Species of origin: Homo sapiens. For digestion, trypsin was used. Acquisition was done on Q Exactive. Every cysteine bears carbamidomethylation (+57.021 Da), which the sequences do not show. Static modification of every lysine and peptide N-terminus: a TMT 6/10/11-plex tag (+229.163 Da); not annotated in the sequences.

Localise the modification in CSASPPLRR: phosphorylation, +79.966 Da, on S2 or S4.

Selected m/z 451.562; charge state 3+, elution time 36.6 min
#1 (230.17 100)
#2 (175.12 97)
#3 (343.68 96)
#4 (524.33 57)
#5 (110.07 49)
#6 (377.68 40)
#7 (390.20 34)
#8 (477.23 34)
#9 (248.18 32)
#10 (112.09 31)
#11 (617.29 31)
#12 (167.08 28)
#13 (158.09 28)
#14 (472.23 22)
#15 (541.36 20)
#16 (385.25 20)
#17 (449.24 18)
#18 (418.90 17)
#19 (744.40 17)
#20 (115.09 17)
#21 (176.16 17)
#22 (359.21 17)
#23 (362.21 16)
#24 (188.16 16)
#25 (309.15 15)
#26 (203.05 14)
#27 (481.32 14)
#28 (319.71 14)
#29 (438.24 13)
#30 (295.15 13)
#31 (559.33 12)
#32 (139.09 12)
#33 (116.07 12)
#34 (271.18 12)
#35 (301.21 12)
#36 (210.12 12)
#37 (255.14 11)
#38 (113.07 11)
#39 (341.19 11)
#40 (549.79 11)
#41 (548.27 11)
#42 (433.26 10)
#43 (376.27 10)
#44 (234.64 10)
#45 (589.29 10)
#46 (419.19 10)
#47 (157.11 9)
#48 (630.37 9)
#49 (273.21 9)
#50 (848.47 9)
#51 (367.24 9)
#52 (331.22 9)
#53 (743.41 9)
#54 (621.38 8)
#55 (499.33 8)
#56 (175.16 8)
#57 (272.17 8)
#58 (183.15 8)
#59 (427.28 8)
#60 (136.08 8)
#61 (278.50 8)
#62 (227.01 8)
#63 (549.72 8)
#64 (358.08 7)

S4 is the site: CSAS(ph)PPLRR. b2 at 477.23 and b3 at 548.27 can be explained by S4 but not by S2.

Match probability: 99%
Explained peaks: 112.09 R-NH3 immonium | 157.11 y1-H2O | 158.09 y1-NH3 | 175.12 y1 | 230.17 whole tag | 271.18 y4++ | 319.71 y5++ | 331.22 y2 | 362.21 a1 | 367.24 internal PLR | 390.20 b1 | 418.90 parent-H3PO4+++ | 427.28 y3-NH3 | 449.24 a2 | 477.23 b2 | 524.33 y4-NH3 | 541.36 y4 | 548.27 b3 | 617.29 b4-H3PO4 | 621.38 y5-NH3